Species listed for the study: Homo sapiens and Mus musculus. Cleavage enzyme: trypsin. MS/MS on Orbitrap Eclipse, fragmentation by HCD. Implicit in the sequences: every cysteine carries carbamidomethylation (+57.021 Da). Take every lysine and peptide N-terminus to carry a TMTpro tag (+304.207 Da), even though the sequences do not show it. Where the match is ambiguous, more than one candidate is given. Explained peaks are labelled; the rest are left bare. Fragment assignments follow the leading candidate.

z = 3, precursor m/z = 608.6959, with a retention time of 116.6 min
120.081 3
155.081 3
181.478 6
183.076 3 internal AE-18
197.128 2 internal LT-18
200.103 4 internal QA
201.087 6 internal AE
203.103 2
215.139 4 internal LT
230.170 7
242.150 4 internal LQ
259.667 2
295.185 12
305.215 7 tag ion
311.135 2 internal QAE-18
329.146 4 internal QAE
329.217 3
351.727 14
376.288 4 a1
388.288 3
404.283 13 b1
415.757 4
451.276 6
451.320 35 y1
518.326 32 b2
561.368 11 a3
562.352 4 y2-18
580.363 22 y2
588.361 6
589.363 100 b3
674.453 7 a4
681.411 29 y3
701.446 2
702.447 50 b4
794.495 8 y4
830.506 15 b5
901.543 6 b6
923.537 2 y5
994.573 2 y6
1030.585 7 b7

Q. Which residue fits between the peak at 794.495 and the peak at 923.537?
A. The difference is 129.042, which corresponds to glutamate (E), residue mass 129.043.

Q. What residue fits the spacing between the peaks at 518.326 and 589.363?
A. The observed gap, 71.037, agrees with the residue mass of alanine (A), 71.037.

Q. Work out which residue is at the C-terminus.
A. K, lysine.

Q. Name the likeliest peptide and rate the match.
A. VNALQAELTEK
Chance of being right: 0.99
Alternatives: none close

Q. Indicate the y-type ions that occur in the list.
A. y1, y2, y3, y4, y5 and y6.